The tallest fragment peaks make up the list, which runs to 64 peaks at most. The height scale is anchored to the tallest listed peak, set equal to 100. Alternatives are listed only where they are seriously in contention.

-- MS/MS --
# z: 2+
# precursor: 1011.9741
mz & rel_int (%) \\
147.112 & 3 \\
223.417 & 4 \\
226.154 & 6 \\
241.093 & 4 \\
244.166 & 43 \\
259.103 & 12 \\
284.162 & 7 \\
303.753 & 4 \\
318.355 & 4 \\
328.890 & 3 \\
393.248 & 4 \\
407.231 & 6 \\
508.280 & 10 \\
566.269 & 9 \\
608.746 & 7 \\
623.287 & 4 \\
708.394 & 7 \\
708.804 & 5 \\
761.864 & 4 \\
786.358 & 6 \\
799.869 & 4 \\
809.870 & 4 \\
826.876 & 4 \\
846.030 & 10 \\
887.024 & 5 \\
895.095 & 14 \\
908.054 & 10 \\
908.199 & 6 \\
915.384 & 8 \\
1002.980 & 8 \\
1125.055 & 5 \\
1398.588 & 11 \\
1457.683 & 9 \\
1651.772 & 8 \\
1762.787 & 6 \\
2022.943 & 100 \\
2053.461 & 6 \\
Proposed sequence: [+57.0215]-NSIGHGYEDEGVTVTYPK - likely
Observed mass: 2021.934 Da
Peak identities:
ion	m/z
y1	147.112
y2	244.166
y3	407.231
y4	508.280
y6	708.394
y13	1457.683
y15	1651.772
b2	259.103
b5	566.269
b6	623.287
b7	786.358
b8	915.384
b11++	608.746
b13++	708.804
y2-H2O	226.154
b2-H2O	241.093
b13-H2O	1398.588
b15-H2O++	799.869
b16-NH3	1762.787
p-H2O++	1002.980
p	2022.943

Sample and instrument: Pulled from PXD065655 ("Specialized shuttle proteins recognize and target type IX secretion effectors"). The sample was prepared from Flavobacterium johnsoniae. Cleaved with trypsin. For these measurements the instrument was Q Exactive Plus. Fragment peaks have been charge-reduced to 1+ wherever their charge could be determined.